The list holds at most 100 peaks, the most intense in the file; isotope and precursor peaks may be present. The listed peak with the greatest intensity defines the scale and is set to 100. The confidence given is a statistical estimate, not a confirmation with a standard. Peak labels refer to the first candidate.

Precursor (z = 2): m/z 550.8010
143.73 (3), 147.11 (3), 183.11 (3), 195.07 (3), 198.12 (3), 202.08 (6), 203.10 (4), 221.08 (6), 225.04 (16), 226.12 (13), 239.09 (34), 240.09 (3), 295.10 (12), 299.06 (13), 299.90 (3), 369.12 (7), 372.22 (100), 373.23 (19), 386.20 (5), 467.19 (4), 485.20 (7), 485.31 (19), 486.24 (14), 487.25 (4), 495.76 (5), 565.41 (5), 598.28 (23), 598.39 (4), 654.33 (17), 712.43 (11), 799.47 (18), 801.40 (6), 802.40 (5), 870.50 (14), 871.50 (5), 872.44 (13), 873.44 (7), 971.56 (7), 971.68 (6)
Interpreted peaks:
147.11 → y1
372.22 → y3
485.31 → y4
598.39 → y5
712.43 → y6
799.47 → y7
870.50 → y8
485.20 → b5-H2O
598.28 → b6-H2O
203.10 → a2
198.12 → int(PQ-CO)
202.08 → int(SN)
226.12 → int(PQ)
386.20 → int(ASNI)
373.23 → y3 13C
871.50 → y8 13C
Suggested sequence: ETASNIIPQK (prob. 99%)
Elemental formula: C47H81N13O17 | Mass error: +0.1 ppm | Explained intensity: 56% | Backbone bonds with an ion: 7 of 9 | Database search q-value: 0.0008 | Taxon: Spironucleus salmonicida | Observed mass: 1099.587 Da | Residues the ladder does not order: E1-T2, P8-Q9

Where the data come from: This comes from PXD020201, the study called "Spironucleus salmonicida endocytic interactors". The analysed material came from Spironucleus salmonicida. Sample conditions: extract: native anti-HA co-immunoprecipitation eluate. The digesting enzyme was trypsin. Run on Orbitrap Fusion Lumos.